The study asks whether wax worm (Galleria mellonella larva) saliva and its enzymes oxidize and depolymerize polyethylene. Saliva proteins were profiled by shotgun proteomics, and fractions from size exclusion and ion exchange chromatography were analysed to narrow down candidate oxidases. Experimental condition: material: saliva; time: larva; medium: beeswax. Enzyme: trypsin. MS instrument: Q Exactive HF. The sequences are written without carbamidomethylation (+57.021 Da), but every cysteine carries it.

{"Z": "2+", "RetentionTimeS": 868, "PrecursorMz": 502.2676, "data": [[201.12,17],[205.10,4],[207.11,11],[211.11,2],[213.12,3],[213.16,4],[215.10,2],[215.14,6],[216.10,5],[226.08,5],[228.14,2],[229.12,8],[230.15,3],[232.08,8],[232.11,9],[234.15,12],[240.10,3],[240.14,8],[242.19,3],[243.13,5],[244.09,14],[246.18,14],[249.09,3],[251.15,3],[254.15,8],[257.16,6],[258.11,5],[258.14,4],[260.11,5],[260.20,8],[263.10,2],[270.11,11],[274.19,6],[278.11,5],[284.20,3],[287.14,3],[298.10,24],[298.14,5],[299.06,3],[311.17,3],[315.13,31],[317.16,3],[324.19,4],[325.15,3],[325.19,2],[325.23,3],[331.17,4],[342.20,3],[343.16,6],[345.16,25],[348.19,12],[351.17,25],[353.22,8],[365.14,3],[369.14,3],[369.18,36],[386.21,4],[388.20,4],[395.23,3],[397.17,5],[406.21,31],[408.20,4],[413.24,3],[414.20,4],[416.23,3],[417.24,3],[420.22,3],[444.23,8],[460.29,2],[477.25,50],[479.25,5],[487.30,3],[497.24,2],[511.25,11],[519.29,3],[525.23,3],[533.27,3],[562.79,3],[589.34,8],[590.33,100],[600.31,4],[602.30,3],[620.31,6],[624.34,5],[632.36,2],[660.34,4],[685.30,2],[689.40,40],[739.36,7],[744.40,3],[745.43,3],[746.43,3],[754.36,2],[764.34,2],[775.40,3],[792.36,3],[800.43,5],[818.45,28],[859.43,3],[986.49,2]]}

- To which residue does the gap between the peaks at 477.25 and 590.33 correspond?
  They sit 113.08 apart, and that matches leucine or isoleucine (L/I) (residue mass 113.08).

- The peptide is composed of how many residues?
  It contains 9 residues.

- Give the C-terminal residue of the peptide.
  Lysine, K.

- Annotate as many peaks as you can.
  590.33: y5, 477.25: y4, 689.40: y6, 315.13: b3, 406.21: y3, 818.45: y7, 345.16: int(LAC), 298.10: b3-17, 201.12: int(EV-28), 244.09: int(NE), 246.18: y2, 232.11: int(CV-28), 229.12: int(EV), 444.23: int(VLAC), 343.16: int(NEV), 260.11: int(CV), 216.10: int(NE-28), 226.08: int(NE-18), 397.17: b4-17, 800.43: y7-18, 414.20: b4, 388.20: y3-18, 324.19: int(EVL-18), 386.21: a4, 213.16: int(VL), 413.24: int(EVLA), 287.14: a3, 325.15: int(NEV-18), 342.20: int(EVL), 284.20: int(VLA), 211.11: int(EV-18)

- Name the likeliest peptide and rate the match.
  ANEVLACVK
Estimated probability: 0.99

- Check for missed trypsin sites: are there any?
  None.